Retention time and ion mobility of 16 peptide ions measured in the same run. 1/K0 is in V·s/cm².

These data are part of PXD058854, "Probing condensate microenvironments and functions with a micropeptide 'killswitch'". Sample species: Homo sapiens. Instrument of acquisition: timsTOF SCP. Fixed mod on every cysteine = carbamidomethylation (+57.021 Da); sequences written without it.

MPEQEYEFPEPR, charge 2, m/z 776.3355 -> 1/K0 1.009, RT 31.9 min
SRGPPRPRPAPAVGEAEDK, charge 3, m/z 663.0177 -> 1/K0 0.876, RT 13.1 min
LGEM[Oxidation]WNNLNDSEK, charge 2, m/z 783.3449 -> 1/K0 1.020, RT 26.6 min
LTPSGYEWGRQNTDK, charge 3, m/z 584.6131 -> 1/K0 0.803, RT 22.4 min
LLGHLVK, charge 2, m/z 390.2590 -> 1/K0 0.764, RT 20.5 min
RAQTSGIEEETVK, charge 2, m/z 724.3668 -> 1/K0 0.999, RT 14.2 min
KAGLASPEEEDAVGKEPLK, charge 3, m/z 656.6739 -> 1/K0 0.951, RT 22.2 min
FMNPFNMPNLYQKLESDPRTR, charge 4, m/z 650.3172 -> 1/K0 0.891, RT 49.0 min
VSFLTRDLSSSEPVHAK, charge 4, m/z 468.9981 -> 1/K0 0.789, RT 30.0 min
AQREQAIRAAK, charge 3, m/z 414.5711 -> 1/K0 0.731, RT 10.7 min
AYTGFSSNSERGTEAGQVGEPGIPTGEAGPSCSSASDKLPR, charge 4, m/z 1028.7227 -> 1/K0 1.103, RT 31.4 min
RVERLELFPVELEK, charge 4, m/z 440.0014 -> 1/K0 0.782, RT 41.8 min
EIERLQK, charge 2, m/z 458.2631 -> 1/K0 0.830, RT 11.9 min
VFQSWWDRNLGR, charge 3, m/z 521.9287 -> 1/K0 0.776, RT 38.8 min
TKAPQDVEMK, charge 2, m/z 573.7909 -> 1/K0 0.912, RT 13.0 min
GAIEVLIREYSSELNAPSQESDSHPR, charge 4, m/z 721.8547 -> 1/K0 0.952, RT 49.0 min